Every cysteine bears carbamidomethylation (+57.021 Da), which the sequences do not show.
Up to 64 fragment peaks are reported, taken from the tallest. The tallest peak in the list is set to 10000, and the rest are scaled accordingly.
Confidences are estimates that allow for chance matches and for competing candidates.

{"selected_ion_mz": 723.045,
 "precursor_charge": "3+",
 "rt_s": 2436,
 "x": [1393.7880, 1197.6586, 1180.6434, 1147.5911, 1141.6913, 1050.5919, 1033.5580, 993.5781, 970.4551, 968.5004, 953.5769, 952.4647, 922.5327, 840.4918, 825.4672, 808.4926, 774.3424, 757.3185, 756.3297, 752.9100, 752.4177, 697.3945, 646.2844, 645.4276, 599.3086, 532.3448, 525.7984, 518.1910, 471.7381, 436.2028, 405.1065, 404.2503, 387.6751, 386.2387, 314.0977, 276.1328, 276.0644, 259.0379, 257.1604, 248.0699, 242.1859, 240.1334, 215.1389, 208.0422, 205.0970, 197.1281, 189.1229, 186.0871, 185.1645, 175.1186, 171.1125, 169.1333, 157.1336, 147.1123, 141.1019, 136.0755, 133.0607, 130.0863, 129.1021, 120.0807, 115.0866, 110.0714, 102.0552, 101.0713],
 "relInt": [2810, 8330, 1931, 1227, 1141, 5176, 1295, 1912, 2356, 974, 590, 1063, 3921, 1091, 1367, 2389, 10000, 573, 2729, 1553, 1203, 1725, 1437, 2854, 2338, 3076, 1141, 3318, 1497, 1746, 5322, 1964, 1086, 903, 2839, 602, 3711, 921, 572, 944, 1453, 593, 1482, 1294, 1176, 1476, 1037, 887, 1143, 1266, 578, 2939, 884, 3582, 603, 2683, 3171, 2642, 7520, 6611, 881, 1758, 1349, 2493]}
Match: DCEIKQPVFGANYIKGTVK
Confidence in the match: almost certain, 99%
PTMs: only the fixed ones
Molecular formula: C97H155N25O29S
Calculated monoisotopic mass: 2166.1143 Da
Matched intensity: 80%
Observed mass: 2166.113 Da
Order not shown by the fragments: D1-C2, G16-V18
Interpreted peaks:
m/z 147.1123: y1
m/z 404.2503: y4
m/z 532.3448: y5
m/z 645.4276: y6
m/z 808.4926: y7
m/z 922.5327: y8
m/z 993.5781: y9
m/z 1050.5919: y10
m/z 525.7984: y10(2+)
m/z 1197.6586: y11
m/z 1393.7880: y13
m/z 697.3945: y13(2+)
m/z 825.4672: y15(2+)
m/z 276.0644: b2
m/z 405.1065: b3
m/z 518.1910: b4
m/z 646.2844: b5
m/z 774.3424: b6
m/z 387.6751: b6(2+)
m/z 436.2028: b7(2+)
m/z 970.4551: b8
m/z 129.1021: y1-H2O
m/z 130.0863: y1-NH3
m/z 386.2387: y4-H2O
m/z 1033.5580: y10-NH3
m/z 1180.6434: y11-NH3
m/z 752.4177: y14-H2O(2+)
m/z 752.9100: y14-NH3(2+)
m/z 756.3297: b6-H2O
m/z 757.3185: b6-NH3
m/z 248.0699: a2
m/z 169.1333: internal PV-CO
m/z 186.0871: internal AN
m/z 197.1281: internal PV
m/z 205.0970: internal FG
m/z 242.1859: internal IK
m/z 257.1604: internal KQ
m/z 276.1328: internal FGA
m/z 101.0713: Imm-Q
m/z 102.0552: Imm-E
m/z 120.0807: Imm-F
m/z 136.0755: Imm-Y

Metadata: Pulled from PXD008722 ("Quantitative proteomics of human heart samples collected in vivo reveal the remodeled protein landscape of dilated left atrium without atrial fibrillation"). Sample from Homo sapiens. Sample details: material: right atrium biopsy; clinical group: mitral valve regurgitation; fraction: 1. The proteins underwent trypsin digestion. Spectra were acquired by HCD fragmentation; the instrument was Q Exactive.